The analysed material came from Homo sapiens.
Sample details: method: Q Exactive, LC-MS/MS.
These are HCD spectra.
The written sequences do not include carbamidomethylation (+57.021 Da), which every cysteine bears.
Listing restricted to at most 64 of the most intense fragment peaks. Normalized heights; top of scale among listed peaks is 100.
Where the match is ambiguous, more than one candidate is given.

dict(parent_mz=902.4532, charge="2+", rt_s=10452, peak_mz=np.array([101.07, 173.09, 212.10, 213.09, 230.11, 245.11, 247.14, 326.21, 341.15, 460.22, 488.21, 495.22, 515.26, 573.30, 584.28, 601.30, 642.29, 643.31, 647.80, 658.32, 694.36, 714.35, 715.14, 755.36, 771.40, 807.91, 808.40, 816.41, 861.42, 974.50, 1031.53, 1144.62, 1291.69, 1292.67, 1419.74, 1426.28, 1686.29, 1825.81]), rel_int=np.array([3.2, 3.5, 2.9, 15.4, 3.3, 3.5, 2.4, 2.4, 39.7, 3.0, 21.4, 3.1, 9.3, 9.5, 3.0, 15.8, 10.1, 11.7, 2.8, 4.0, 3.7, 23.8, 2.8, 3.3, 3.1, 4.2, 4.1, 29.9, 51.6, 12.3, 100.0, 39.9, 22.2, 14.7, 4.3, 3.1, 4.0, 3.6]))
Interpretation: TAPDQFIGIFAQNRPE
Conf.: high, 99%
Alternative assignments: none in contention
Formula: C81H122N22O25
Calculated monoisotopic mass: 1802.8951 Da
Backbone bonds with an ion: 11 of 15
Protein match: Long-chain-fatty-acid--CoA ligase 1 (ACSL1, P33121)
Taxon: Homo sapiens
Measured neutral mass: 1802.892 Da
Peak identities:
| m/z | ion |
|---|---|
| 101.07 | Imm-Q |
| 173.09 | b2+ |
| 213.09 | PD internal |
| 245.11 | y2+ |
| 341.15 | PDQ internal |
| 488.21 | PDQF internal |
| 495.22 | b5-H2O+ |
| 515.26 | y4+ |
| 601.30 | PDQFI internal |
| 642.29 | b6-H2O+ |
| 643.31 | y5+ |
| 658.32 | PDQFIG internal |
| 714.35 | y6+ |
| 755.36 | b7-H2O+ |
| 771.40 | b14-H2O++ |
| 816.41 | y14++ |
| 861.42 | y7+ |
| 974.50 | y8+ |
| 1031.53 | y9+ |
| 1144.62 | y10+ |
| 1291.69 | y11+ |
| 1419.74 | y12+ |